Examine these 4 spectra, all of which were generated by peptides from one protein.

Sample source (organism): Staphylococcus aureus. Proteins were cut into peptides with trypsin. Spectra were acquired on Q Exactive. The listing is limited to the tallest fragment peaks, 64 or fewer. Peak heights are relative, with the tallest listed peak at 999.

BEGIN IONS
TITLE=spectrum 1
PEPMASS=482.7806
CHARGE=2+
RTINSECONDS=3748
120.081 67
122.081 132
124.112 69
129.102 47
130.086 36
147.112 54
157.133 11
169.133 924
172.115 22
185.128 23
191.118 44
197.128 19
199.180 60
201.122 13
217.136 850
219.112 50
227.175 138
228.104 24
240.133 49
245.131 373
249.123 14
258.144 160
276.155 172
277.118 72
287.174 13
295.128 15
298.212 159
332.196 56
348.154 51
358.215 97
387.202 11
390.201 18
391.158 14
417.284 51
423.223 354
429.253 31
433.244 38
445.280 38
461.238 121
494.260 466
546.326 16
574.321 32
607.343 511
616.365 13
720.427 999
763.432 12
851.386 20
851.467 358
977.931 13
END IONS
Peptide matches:
- LMILAFEK (confidence 99%)
Peak annotations:
imm(F): 120.081
y1-H2O: 129.102
y1-NH3: 130.086
y1: 147.112
int LA-CO: 157.133
int LA: 185.128
int AF-CO: 191.118
int IL-CO: 199.180
a2: 217.136
int AF: 219.112
int IL: 227.175
b2: 245.131
int FE-CO: 249.123
y2-H2O: 258.144
y2: 276.155
int FE: 277.118
int ILA: 298.212
int LAF: 332.196
int AFE: 348.154
b3: 358.215
y3: 423.223
int MILA: 429.253
int ILAF: 445.280
int LAFE: 461.238
y4: 494.260
y5: 607.343
y6: 720.427
y7: 851.467

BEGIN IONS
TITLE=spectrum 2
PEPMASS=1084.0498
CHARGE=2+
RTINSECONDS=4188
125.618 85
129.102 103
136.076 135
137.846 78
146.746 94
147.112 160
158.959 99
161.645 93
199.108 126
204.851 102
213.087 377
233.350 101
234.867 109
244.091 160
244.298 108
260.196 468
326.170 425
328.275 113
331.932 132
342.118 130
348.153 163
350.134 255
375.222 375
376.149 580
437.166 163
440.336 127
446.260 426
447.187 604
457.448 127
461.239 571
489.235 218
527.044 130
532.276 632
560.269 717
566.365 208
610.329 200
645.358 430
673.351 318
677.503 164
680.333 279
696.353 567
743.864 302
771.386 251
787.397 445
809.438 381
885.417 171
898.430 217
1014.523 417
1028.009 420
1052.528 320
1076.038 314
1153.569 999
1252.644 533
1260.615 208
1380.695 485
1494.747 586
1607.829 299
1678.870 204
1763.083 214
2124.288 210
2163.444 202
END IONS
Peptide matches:
- LPDYALNQVTNELSYADIK (confidence 99%)
Peak annotations:
y1-H2O: 129.102
imm(Y): 136.076
y1: 147.112
int PD: 213.087
int NE: 244.091
y2: 260.196
b3: 326.170
int DYA: 350.134
y3: 375.222
int PDY: 376.149
int SYAD: 437.166
y4: 446.260
int PDYA: 447.187
a4: 461.239
b4: 489.235
a5: 532.276
b5: 560.269
a6: 645.358
b6: 673.351
y6: 696.353
b7: 787.397
y7: 809.438
b8-NH3: 898.430
b9: 1014.523
y9: 1052.528
y10: 1153.569
y11: 1252.644
y12: 1380.695
y13: 1494.747
y14: 1607.829
y15: 1678.870

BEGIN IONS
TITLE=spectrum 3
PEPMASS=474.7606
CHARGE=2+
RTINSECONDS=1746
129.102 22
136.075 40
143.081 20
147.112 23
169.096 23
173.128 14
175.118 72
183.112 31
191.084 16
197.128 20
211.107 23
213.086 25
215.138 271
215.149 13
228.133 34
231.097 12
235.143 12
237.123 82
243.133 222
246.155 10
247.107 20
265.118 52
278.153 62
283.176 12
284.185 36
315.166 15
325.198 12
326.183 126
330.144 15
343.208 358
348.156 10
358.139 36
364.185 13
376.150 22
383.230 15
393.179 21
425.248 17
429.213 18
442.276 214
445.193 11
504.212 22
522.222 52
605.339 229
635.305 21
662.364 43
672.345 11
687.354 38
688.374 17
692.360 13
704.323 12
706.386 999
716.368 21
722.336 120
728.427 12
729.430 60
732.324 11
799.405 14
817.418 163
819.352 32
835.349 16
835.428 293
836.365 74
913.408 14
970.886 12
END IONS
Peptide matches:
- IETYVPAR (confidence 99%)
Peak annotations:
imm(Y): 136.075
int PA: 169.096
y1: 175.118
int VP: 197.128
int ET-H2O: 213.086
a2: 215.138
int ET: 231.097
int TY-CO: 237.123
b2: 243.133
y2: 246.155
int TY-H2O: 247.107
int TY: 265.118
y3-H2O: 325.198
y3-NH3: 326.183
y3: 343.208
int TYV: 364.185
y4-NH3: 425.248
y4: 442.276
y5: 605.339
y6-H2O: 688.374
y6: 706.386
y7-H2O: 817.418
y7: 835.428

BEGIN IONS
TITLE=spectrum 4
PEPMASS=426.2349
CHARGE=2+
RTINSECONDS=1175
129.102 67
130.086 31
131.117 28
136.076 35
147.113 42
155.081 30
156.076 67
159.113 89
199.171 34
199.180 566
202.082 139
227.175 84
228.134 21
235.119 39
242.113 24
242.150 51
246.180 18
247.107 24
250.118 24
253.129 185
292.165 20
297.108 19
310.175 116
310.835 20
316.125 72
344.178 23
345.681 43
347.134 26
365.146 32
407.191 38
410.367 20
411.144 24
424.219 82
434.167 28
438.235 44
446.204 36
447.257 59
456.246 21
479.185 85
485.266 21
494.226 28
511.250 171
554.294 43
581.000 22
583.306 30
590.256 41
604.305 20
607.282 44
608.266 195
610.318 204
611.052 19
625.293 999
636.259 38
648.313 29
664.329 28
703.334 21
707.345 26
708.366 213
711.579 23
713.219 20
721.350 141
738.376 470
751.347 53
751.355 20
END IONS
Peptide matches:
- LINSNYK (confidence 99%)
Peak annotations:
y1-H2O: 129.102
y1-NH3: 130.086
imm(Y): 136.076
y1: 147.113
a2: 199.180
int NS: 202.082
b2: 227.175
int IN: 228.134
y2-H2O: 292.165
y2: 310.175
int NSN: 316.125
int SNY-H2O: 347.134
int SNY: 365.146
y3-NH3: 407.191
y3: 424.219
int NSNY: 479.185
y4-NH3: 494.226
y4: 511.250
y5-H2O: 607.282
y5-NH3: 608.266
y5: 625.293
y6-NH3: 721.350
y6: 738.376

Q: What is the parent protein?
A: 3'-5' exonuclease DinG (dinG, Q99U34).

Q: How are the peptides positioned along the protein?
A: LMILAFEK (161-168), IETYVPAR (396-403), LPDYALNQVTNELSYADIK (453-471), LINSNYK (859-865).

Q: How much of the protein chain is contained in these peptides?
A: The peptides cover 42 of the 897 residues, i.e. 5%.